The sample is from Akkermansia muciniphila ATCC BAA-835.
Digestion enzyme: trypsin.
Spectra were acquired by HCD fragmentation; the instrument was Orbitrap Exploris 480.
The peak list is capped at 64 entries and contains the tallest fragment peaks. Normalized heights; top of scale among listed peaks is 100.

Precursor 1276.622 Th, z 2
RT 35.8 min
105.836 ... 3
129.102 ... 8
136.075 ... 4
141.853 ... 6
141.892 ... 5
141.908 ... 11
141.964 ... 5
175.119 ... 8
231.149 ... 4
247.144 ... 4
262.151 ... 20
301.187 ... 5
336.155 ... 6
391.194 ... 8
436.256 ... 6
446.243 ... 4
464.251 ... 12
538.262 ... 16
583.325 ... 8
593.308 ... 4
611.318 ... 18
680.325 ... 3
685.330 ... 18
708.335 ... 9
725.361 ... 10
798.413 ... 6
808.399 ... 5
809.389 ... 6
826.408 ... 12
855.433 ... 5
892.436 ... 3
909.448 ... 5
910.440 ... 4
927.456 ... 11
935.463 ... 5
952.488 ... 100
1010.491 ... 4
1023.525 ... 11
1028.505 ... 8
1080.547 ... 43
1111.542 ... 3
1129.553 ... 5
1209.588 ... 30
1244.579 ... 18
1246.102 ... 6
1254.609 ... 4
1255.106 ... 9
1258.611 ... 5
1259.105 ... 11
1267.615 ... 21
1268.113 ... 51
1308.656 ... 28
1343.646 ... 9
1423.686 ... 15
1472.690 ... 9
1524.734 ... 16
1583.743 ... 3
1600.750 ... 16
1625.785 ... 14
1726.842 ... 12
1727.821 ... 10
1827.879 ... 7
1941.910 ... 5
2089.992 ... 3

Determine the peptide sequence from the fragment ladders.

The precursor, m/z 1276.622 with charge state 2+, has neutral mass 2551.229 Da.

The y ladder begins at 19.018 (water plus a proton) and is read from the C-terminus:
y1 175.119: +156.101 = R
y2 262.151: +87.032 = S
y3 391.194: +129.043 = E
y4 538.262: +147.068 = F
y5 685.330: +147.068 = F
y6 798.413: +113.083 = L/I
y7 855.433: +57.020 = G
y8 952.488: +97.055 = P
y9 1023.525: +71.037 = A
y10 1080.547: +57.022 = G
y11 1209.588: +129.041 = E
y12 1308.656: +99.068 = V
y13 1423.686: +115.030 = D
y14 1524.734: +101.048 = T
y15 1625.785: +101.051 = T
y16 1726.842: +101.057 = T
y17 1827.879: +101.037 = T
y18 1941.910: +114.031 = N
Interval from the last y ion to the full peptide (MH+): 610.33 = a gap (residues unknown)

b series, read from the N-terminus, starting from a proton (1.007):
b? 301.187: +300.180 = a gap (residues unknown)
b? 464.251: +163.064 = Y
b? 611.318: +147.067 = F
b? 725.361: +114.043 = N
b? 826.408: +101.047 = T
b? 927.456: +101.048 = T
b? 1028.505: +101.049 = T
b? 1129.553: +101.048 = T
b? 1244.579: +115.026 = D
b? 1343.646: +99.067 = V
b? 1472.690: +129.044 = E
b? 1600.750: +128.060 = a mass that would fit Q, or A + G

Combined: <300.180>YFNTTTTDVEGAPGLFFESR. These steps give only the mass of each gap. Read L as L or I.

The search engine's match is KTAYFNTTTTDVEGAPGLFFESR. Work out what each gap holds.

Gap 300.180 -> KTA (300.180)
Total: 2551.223 Da calculated, 2551.229 Da from the precursor.

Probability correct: 99%
Fragment ions: 952.488 y_8; 1268.113 p-NH3++; 1080.547 y_10; 1209.588 y_11; 1308.656 y_12; 1267.615 p-H2O++; 262.151 y_2; 685.330 y_5; 611.318 b_5; 1244.579 b_11; 1524.734 y_14; 1600.750 b_15; 538.262 y_4; 1423.686 y_13; 1625.785 y_15; 464.251 b_4; 826.408 b_7; 1726.842 y_16; 1023.525 y_9; 927.456 b_8; 725.361 b_6; 1472.690 b_13; 1343.646 b_12; 708.335 b_6-NH3; 391.194 y_3; 175.119 y_1; 583.325 a_5; 1028.505 b_9; 1827.879 y_17; 436.256 a_4; 798.413 y_6; 336.155 internal TAY; 809.389 b_7-NH3; 1941.910 y_18; 855.433 y_7; 1129.553 b_10; 808.399 b_7-H2O; 935.463 y_8-NH3; 301.187 b_3; 909.448 b_8-H2O; 593.308 b_5-H2O; 1010.491 b_9-H2O; 136.075 immonium Y; 446.243 b_4-H2O; 1111.542 b_10-H2O